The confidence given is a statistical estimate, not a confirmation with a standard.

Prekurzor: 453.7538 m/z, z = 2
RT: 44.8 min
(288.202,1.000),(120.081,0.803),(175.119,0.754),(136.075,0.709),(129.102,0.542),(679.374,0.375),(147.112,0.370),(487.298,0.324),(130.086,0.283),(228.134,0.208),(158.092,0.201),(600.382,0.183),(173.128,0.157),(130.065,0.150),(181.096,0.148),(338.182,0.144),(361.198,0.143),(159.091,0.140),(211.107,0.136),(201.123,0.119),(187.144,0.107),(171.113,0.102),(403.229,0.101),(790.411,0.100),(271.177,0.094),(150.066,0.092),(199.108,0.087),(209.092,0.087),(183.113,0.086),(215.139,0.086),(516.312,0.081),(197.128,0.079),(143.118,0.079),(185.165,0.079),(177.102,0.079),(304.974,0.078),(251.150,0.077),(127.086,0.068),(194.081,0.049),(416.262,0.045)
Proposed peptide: VQYIDLR - 0.99
Modified residues: none
Elemental formula: C41H67N11O12
Calculated monoisotopic mass: 905.4971 Da
Error: -4.4 ppm
Share of listed intensity explained: 44%
Backbone bonds with an ion: 5 of 6
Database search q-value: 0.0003
Protein: Uncharacterized aarF domain-containing protein kinase 5 (Adck5, Q80V03)
Location: 229-235
Peak identities:
(288.202,1.000) "y2",(120.081,0.803) "n/a",(175.119,0.754) "y1",(136.075,0.709) "immonium Y",(129.102,0.542) "n/a",(679.374,0.375) "y5",(147.112,0.370) "n/a",(487.298,0.324) "n/a",(130.086,0.283) "n/a",(228.134,0.208) "b2",(158.092,0.201) "y1-NH3",(600.382,0.183) "n/a",(173.128,0.157) "n/a",(130.065,0.150) "n/a",(181.096,0.148) "n/a",(338.182,0.144) "n/a",(361.198,0.143) "n/a",(159.091,0.140) "n/a",(211.107,0.136) "b2-NH3",(201.123,0.119) "n/a",(187.144,0.107) "n/a",(171.113,0.102) "n/a",(403.229,0.101) "y3",(790.411,0.100) "y6-NH3",(271.177,0.094) "y2-NH3",(150.066,0.092) "n/a",(199.108,0.087) "n/a",(209.092,0.087) "n/a",(183.113,0.086) "n/a",(215.139,0.086) "n/a",(516.312,0.081) "y4",(197.128,0.079) "n/a",(143.118,0.079) "n/a",(185.165,0.079) "n/a",(177.102,0.079) "n/a",(304.974,0.078) "n/a",(251.150,0.077) "n/a",(127.086,0.068) "n/a",(194.081,0.049) "n/a",(416.262,0.045) "n/a"

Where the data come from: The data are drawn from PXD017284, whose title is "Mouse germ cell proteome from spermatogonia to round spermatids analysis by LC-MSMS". The biological source of the sample is Mus musculus. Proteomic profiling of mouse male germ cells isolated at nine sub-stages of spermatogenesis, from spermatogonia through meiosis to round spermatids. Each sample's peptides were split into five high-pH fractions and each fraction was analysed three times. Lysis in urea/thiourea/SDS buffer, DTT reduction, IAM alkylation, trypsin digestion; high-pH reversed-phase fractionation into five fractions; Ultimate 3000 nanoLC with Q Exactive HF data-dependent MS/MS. Recorded for this sample: material: male germ cells; fraction: fraction 2. Digest: trypsin. These are HCD spectra acquired on Q Exactive HF.